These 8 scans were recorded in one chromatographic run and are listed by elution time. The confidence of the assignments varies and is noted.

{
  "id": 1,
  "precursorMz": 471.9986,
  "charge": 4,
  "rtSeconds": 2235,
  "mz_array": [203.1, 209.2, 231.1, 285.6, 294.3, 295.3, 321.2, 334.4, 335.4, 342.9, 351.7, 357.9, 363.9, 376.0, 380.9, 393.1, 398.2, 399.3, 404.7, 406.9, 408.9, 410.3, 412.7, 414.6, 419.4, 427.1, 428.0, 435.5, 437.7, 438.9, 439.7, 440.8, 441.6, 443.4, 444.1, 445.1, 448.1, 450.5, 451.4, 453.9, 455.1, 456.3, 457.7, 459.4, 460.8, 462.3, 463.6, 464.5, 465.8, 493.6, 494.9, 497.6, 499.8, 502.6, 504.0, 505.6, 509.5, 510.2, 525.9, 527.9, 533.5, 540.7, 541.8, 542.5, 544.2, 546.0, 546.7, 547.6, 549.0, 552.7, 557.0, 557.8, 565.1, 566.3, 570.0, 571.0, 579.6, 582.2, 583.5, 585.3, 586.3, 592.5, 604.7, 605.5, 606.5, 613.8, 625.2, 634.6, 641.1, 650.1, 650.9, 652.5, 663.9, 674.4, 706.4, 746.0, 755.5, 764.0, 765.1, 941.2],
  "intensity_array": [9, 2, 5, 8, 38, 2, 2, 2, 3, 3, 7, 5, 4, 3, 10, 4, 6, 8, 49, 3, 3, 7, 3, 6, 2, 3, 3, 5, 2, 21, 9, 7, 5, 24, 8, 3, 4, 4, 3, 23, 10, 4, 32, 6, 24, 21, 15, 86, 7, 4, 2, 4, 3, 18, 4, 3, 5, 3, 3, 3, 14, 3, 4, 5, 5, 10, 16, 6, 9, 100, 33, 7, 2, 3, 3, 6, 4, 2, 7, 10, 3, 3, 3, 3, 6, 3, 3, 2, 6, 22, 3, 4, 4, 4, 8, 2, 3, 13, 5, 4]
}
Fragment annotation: -
Best candidate: not identified

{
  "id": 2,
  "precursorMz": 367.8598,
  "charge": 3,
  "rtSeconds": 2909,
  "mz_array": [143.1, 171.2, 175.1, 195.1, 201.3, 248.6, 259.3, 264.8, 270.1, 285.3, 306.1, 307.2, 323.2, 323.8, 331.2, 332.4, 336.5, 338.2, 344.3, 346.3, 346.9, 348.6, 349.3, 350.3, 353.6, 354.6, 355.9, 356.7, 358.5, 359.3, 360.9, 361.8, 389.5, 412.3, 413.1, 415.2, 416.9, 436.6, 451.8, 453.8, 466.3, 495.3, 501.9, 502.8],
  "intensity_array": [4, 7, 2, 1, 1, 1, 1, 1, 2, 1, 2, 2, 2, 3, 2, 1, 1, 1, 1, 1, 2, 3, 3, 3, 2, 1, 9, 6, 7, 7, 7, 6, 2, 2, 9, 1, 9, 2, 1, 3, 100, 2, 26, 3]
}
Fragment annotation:
y5++: 323.8
y6++: 359.3
y7++: 416.9
y8++: 466.3
y9++: 501.9
b2: 171.2
a2: 143.1
Best candidate: VAVDAEEGRR (almost certain)

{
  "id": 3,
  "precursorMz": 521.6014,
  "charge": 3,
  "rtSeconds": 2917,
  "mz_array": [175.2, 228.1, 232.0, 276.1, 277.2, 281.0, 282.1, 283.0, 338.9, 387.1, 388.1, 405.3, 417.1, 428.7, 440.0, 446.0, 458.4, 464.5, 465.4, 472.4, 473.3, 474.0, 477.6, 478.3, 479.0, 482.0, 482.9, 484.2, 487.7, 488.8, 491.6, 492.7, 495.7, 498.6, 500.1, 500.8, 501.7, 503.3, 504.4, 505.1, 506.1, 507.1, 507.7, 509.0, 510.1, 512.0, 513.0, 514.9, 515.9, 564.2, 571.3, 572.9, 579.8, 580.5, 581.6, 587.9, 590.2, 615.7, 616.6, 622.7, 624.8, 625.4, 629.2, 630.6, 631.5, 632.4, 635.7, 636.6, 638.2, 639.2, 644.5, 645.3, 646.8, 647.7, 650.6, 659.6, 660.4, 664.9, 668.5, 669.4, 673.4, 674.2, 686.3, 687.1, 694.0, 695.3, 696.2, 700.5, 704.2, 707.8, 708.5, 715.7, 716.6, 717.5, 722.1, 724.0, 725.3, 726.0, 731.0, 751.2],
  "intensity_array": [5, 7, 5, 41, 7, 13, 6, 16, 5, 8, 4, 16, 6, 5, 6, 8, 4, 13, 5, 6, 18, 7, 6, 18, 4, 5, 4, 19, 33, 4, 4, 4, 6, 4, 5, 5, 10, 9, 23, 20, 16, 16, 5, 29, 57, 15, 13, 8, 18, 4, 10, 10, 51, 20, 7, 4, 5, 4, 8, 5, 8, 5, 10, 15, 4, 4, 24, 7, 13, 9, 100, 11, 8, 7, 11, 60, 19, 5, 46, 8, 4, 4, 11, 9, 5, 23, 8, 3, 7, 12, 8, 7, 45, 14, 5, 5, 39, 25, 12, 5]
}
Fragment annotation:
y1: 175.2
y2: 276.1
y3: 405.3
y7++: 473.3
y10++: 624.8
y11++: 668.5
y12++: 725.3
b2: 228.1
b10++: 579.8
b11++: 644.5
y3-H2O or b10+++: 387.1
precursor-H2O+++: 515.9
Best candidate: INSSSEIRRDETR (almost certain)

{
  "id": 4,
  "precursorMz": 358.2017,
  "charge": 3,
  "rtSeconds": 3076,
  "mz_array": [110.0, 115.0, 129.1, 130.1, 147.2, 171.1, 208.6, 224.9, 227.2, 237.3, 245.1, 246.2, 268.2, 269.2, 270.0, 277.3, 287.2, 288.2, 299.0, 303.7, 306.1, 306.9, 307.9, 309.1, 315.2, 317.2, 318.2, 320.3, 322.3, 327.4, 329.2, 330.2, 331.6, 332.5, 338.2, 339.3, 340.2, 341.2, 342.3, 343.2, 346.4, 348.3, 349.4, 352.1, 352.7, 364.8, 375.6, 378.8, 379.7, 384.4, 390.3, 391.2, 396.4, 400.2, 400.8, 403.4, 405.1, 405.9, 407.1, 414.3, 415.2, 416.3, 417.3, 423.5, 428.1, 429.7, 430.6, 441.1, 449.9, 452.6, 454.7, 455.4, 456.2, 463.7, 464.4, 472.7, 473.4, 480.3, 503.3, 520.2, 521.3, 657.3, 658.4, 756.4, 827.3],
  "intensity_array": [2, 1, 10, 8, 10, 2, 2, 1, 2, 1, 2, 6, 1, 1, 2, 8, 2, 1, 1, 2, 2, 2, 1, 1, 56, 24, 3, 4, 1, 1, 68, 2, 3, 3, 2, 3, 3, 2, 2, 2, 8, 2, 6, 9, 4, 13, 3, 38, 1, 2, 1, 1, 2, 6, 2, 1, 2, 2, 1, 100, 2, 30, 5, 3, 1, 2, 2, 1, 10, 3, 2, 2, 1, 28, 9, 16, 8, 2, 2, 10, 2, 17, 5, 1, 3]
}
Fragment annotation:
y1: 147.2
y2: 246.2
y3: 317.2
y4: 416.3
y5++: 277.3
b4: 520.2
b5: 657.3
b5++: 329.2
b6++: 378.8
b7: 827.3
b7++: 414.3
y1-H2O: 129.1
b8++ or y8++: 463.7
y4 13C: 417.3
b4 13C: 521.3
b5 13C: 658.4
Best candidate: FRSEHVAVK (almost certain)

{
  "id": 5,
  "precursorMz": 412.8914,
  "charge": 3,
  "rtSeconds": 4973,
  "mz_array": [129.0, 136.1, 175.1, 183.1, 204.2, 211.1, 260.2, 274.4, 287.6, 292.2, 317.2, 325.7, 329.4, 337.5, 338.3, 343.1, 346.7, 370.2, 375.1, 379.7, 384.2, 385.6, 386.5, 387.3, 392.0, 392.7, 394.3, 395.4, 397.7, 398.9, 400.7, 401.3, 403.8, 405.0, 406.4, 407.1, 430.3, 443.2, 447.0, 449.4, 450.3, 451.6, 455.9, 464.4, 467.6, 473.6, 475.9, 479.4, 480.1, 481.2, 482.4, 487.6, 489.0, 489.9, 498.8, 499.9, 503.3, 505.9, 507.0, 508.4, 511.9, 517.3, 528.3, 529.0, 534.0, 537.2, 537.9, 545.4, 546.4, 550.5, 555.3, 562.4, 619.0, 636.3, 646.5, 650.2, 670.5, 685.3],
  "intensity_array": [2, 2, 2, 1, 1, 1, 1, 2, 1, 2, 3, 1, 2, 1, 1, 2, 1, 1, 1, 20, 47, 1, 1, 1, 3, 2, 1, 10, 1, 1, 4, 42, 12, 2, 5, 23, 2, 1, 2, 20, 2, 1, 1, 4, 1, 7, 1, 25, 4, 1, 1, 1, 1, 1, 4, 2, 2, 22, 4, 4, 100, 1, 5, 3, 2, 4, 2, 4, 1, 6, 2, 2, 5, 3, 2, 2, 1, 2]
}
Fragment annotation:
y3: 317.2
y4: 430.3
y5: 545.4
y6: 646.5
b3: 406.4
b7-H2O++: 395.4
precursor-H2O+++: 407.1
y5 13C: 546.4
Best candidate: YKNQGTDLLGK (almost certain)

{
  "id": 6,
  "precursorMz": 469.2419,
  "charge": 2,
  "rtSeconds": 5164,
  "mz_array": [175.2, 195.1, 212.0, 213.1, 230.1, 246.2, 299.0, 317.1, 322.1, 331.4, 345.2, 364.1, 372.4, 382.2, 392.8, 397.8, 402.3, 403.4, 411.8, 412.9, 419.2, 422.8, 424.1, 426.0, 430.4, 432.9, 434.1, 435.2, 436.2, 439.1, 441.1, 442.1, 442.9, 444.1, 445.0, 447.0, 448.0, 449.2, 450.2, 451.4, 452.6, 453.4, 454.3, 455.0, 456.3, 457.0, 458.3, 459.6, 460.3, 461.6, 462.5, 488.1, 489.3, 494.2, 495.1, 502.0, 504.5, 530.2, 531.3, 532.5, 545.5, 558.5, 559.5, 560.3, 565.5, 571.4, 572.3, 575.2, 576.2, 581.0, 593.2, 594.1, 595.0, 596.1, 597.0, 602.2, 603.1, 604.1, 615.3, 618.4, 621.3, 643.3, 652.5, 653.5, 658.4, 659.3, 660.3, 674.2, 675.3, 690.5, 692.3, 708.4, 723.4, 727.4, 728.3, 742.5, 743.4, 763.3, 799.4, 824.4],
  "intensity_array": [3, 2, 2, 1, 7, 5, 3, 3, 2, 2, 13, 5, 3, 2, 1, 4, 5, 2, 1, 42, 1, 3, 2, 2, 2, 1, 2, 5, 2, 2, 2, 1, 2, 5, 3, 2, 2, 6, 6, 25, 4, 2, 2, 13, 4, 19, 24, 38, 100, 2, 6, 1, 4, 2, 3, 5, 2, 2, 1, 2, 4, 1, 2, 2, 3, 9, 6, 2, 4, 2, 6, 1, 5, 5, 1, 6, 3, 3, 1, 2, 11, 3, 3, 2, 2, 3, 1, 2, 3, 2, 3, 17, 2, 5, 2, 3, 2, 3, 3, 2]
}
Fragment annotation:
y1: 175.2
y2: 246.2
y3: 345.2
y4: 458.3
y5: 621.3
y6: 708.4
b2: 230.1
b3: 317.1
b5: 593.2
b6: 692.3
b7: 763.3
b3-H2O: 299.0
b5-H2O: 575.2
b5-NH3: 576.2
b6-H2O: 674.2
b6-NH3: 675.3
precursor-H2O++: 460.3
b5 13C: 594.1
Best candidate: DNSYIVAR (almost certain)

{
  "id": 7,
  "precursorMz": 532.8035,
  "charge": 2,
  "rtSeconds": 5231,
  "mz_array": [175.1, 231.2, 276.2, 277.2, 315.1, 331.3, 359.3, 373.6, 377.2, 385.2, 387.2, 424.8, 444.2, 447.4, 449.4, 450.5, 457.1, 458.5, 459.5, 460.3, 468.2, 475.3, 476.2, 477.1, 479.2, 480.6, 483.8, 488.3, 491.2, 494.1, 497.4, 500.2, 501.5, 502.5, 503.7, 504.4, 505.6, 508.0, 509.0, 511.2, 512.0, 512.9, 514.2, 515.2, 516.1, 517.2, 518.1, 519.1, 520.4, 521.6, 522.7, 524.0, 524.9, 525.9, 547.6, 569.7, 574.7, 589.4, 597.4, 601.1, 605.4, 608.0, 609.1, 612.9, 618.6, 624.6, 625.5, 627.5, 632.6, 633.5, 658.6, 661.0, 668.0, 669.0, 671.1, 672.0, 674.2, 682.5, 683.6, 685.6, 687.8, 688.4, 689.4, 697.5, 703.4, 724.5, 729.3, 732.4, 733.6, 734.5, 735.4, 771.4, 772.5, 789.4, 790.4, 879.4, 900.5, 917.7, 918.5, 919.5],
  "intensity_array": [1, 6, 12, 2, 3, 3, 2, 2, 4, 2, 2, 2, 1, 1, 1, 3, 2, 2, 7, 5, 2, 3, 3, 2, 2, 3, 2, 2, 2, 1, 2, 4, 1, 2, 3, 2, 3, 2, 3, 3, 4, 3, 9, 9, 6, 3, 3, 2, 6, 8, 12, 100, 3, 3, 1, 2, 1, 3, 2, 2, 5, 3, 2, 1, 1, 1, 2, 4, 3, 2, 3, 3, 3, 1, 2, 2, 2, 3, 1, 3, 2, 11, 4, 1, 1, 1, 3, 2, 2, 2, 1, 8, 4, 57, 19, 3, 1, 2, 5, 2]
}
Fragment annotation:
y3: 331.3
y5: 589.4
y6: 688.4
y7: 789.4
b2: 276.2
b3: 377.2
b5: 605.4
b8: 918.5
y7-H2O: 771.4
precursor-H2O++: 524.0
y6 13C: 689.4
y7-H2O 13C: 772.5
y7 13C: 790.4
b8 13C: 919.5
Best candidate: FKTVEEAIK (almost certain)

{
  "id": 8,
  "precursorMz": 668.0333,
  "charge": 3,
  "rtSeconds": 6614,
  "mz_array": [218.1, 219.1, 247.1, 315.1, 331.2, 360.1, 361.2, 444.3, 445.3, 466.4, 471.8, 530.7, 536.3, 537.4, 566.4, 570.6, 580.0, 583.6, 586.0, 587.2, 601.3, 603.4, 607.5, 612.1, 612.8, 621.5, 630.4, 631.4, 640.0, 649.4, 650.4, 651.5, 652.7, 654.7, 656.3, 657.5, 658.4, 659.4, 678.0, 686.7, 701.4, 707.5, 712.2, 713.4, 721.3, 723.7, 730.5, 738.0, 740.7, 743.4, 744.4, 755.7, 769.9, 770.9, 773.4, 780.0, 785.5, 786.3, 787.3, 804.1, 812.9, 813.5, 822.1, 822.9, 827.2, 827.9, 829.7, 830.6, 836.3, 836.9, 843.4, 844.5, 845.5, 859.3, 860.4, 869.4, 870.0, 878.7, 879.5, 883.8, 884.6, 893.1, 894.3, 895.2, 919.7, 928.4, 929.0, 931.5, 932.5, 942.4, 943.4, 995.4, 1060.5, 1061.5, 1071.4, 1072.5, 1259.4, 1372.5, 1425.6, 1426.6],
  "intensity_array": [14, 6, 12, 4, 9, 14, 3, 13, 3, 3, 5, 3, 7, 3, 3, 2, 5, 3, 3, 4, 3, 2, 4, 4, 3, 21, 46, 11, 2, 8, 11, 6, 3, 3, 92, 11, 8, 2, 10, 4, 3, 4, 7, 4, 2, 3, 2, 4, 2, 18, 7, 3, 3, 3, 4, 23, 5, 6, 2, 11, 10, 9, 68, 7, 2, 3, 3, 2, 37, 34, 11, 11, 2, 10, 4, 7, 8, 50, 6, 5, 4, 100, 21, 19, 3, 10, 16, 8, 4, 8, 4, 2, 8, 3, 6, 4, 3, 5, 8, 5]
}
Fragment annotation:
y2: 218.1
y3: 331.2
y4: 444.3
y5: 630.4
y6: 743.4
y7: 844.5
y8: 931.5
y9: 1060.5
y13++: 738.0
y14++: 773.4
y15++: 822.1
y16++: 878.7
b2: 247.1
b3: 360.1
b7: 786.3
b8: 843.4
b9: 942.4
b9++: 471.8
b10++: 536.3
b14++: 780.0
b15++: 836.3
b16++: 893.1
b17++: 929.0
y15-H2O++: 812.9
b12-H2O++: 621.5
b13-H2O++: 678.0
b3 13C: 361.2
y4 13C: 445.3
y5 13C: 631.4
y6 13C: 744.4
b7 13C: 787.3
y7 13C: 845.5
y8 13C: 932.5
b9 13C: 943.4
y9 13C: 1061.5
Best candidate: VFLPAEEGVESTIWLLAK (almost certain)

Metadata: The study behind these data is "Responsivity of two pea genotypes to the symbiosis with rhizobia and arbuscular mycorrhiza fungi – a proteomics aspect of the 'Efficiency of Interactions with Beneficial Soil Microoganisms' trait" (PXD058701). The specimen is from Lathyrus oleraceus. Experimental condition: strain: k-3358 (low responsive); material: root; treatment: Rhizobium leguminosarum bv. viciae RCAM 1026 + arbuscular mycorrhizal fungi; time: 4 weeks growth; medium: non-sterile soil. Digestion enzyme: trypsin. The spectra come from LTQ Orbitrap, and fragmentation was by CID. The fragment scans are low resolution (about ±0.5 m/z).